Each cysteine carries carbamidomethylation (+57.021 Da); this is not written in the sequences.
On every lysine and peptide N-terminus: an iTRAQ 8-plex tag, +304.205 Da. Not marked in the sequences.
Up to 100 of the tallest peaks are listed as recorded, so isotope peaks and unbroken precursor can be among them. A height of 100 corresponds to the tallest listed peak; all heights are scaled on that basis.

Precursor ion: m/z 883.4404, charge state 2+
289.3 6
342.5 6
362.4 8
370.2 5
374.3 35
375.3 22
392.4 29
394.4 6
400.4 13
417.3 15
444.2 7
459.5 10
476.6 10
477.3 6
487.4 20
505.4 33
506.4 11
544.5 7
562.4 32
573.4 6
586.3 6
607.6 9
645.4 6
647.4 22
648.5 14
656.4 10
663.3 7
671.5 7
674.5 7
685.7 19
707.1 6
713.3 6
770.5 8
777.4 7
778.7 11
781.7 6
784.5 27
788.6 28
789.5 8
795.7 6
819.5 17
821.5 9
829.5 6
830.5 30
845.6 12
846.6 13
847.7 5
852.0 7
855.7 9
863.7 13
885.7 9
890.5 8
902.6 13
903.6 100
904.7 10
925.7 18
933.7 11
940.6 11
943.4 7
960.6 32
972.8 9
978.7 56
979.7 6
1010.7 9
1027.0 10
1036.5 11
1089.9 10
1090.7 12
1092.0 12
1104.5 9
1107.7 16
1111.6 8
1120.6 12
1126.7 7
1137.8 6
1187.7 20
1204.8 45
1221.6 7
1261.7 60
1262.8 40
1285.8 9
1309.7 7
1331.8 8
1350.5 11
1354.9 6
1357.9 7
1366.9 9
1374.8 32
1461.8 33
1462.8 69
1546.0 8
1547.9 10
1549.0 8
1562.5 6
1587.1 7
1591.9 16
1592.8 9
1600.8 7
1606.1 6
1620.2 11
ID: SLGPEN(+0.98)SETELER
Match confidence: high, 95%
Mods: deamidation on N6
Molecular formula: C66[13C]7H120N19[15N]O30
Calculated monoisotopic mass: 1764.8684 Da
Precursor error: -1.2 ppm
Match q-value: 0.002
From protein: Shootin-1 (Shtn1, A0MZ67)
Observed mass: 1764.866 Da
Stretches of unproven order: S7-E8, T9-E10
Peak assignments: b(1) (392.4), y(3)-NH3 (400.4), y(3) (417.3), a(2) (477.3), b(2)-H2O (487.4), b(2) (505.4), b(2) iso1 (506.4), b(3)-H2O (544.5), b(3) (562.4), y(5) (647.4), b(5)-H2O (770.5), b(5) (788.6), b(5) iso1 (789.5), y(7)-H2O (845.6), y(7) (863.7), b(6)-H2O (885.7), b(6) (903.6), b(6) iso1 (904.7), b(7)-H2O (972.8), y(8) (978.7), y(8) iso1 (979.7), y(9) (1107.7), y(10)-NH3 (1187.7), y(10) (1204.8), y(11) (1261.7), y(11) iso1 (1262.8), b(10)-H2O (1331.8), y(12) (1374.8), b(11) (1462.8), b(12) (1591.9), b(12) iso1 (1592.8)

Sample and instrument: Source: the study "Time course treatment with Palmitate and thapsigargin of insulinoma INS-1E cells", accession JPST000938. The sample under study is from Rattus rattus. Conditions of this sample: material: INS-1E insulinoma cells; strain: INS-1E. Digest: trypsin. Instrument: LTQ Orbitrap Velos, CID. Fragment tolerance: 0.5 m/z.